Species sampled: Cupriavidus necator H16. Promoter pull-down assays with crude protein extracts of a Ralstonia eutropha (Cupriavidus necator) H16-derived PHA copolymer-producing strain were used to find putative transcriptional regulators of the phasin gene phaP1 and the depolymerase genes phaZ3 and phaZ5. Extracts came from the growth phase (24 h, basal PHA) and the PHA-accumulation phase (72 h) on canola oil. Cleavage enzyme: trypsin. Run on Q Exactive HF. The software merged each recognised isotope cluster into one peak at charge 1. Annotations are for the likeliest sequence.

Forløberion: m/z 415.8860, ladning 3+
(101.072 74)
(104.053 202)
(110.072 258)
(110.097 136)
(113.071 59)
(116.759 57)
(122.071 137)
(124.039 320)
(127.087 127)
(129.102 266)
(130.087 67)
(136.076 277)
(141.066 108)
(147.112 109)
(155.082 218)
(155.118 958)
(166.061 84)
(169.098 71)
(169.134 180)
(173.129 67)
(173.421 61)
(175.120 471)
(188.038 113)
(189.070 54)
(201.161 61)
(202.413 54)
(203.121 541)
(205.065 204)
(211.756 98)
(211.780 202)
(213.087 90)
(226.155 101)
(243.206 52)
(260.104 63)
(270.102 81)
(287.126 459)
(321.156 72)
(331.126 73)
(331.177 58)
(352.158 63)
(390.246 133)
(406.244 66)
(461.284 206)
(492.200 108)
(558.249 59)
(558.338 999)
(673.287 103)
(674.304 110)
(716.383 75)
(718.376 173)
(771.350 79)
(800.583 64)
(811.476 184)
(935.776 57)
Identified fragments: 175.120 = y1, 390.246 = y3, 461.284 = y4, 558.338 = y5, 811.476 = y8, 406.244 = y8++, 492.200 = b5, 203.121 = a2, 104.053 = imm(M)
Candidate: VMGM(+15.99)GPVPASKR
Match probability: 0.65
Runners-up: VM(+15.99)GMGPVPASKR, probability 0.35
These differ only in where the modification sits.